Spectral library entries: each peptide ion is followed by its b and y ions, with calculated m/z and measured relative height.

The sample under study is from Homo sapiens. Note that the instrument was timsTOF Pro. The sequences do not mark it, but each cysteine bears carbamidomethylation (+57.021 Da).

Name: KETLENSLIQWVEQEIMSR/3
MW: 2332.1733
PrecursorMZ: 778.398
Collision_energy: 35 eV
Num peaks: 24
393.1915 36 y3
401.7007 100 b7^2
458.2427 72 b8^2
472.2766 21 b4
496.2475 69 y8^2
506.2755 41 y4
514.7848 54 b9^2
578.8140 90 b10^2
601.3192 61 b5
635.3181 68 y5
653.3165 71 y10^2
671.8537 70 b11^2
721.3879 88 b12^2
763.3767 36 y6
802.3941 18 b7
892.4193 26 y7
914.4598 54 b15^2
915.4782 49 b8
988.0013 59 y16^2
991.4877 30 y8
1028.5623 24 b9
1156.6208 37 b10
1177.5670 36 y9
1305.6256 13 y10

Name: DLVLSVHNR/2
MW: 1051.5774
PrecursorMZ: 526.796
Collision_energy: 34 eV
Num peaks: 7
229.1183 63 b2
289.1619 58 y2
426.2208 27 y3
525.2892 64 y4
612.3212 67 y5
725.4053 100 y6
824.4737 47 y7

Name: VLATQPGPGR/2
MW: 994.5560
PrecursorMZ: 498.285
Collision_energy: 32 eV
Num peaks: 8
213.1598 26 b2
386.2146 27 y4
483.2674 100 y5
610.3559 11 b6
611.3260 5 y6
712.3737 23 y7
783.4108 16 y8
896.4949 18 y9

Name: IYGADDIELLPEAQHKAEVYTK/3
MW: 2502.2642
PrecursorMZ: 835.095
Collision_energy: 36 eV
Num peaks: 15
277.1547 100 b2
635.2672 94 b6
700.8621 90 y12^2
710.3719 52 y6
748.3512 48 b7
757.4041 8 y13^2
813.9461 73 y14^2
877.3938 54 b8
990.4778 82 b9
992.5229 69 y17^2
1050.0364 93 y18^2
1103.5619 8 b10
1114.0657 68 y20^2
1174.6215 18 y10
1195.5974 73 y21^2

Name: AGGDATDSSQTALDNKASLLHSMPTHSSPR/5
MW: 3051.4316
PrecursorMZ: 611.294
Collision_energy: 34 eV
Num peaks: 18
372.1514 41 b5
500.2375 92 y9^2
568.7669 100 y10^2
583.2947 52 y5
684.3423 75 y6
725.3670 76 y13^2
760.8856 61 y14^2
762.2900 79 b9
781.3951 99 y7
881.9545 90 y16^2
890.3486 8 b10
912.4356 50 y8
996.0100 75 y18^2
999.4677 93 y9
1136.5266 57 y10
1136.5292 8 b23^2
1185.0555 8 b24^2
1249.6106 19 y11

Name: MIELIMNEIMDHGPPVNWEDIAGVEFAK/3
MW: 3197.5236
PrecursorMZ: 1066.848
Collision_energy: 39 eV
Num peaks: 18
245.1318 66 b2
374.1744 57 b3
487.2585 35 b4
494.2609 60 y4
539.7744 100 y10^2
600.3425 74 b5
650.3508 56 y6
721.3879 7 y7
910.9408 47 b16^2
949.4989 54 y9
1056.4963 41 y19^2
1061.0020 81 b18^2
1087.5526 33 b9
1177.5597 100 y21^2
1218.5931 7 b10
1300.1014 60 y23^2
1470.6790 24 b12
1527.7004 60 b13

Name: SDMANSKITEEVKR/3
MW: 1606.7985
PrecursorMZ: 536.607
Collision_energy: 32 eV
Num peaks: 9
405.1439 45 b4
545.3168 100 y9^2
602.3382 8 y10^2
637.8568 55 y11^2
660.3675 40 y5
760.8905 45 y13^2
761.4152 16 y6
874.4993 50 y7
1002.5942 38 y8

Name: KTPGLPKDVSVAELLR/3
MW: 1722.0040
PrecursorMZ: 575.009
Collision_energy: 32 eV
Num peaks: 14
419.2451 85 b8^2
497.3082 47 b5
530.3297 54 y4
601.3668 58 y5
613.8588 63 y11^2
698.9116 56 y13^2
700.4352 100 y6
747.4379 61 y14^2
787.4672 34 y7
797.9618 59 y15^2
886.5356 36 y8
1001.5626 63 y9
1226.7103 47 y11
1396.8158 6 y13

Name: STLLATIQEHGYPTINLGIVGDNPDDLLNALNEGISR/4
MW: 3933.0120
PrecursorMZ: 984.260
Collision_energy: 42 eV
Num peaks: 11
302.1711 52 b3
675.3420 62 y6
700.4240 65 b7
788.4261 19 y7
859.4632 39 y8
906.9398 100 y17^2
926.9938 72 b17^2
973.5061 36 y9
1041.5267 77 y20^2
1086.5902 47 y10
1314.6688 53 b12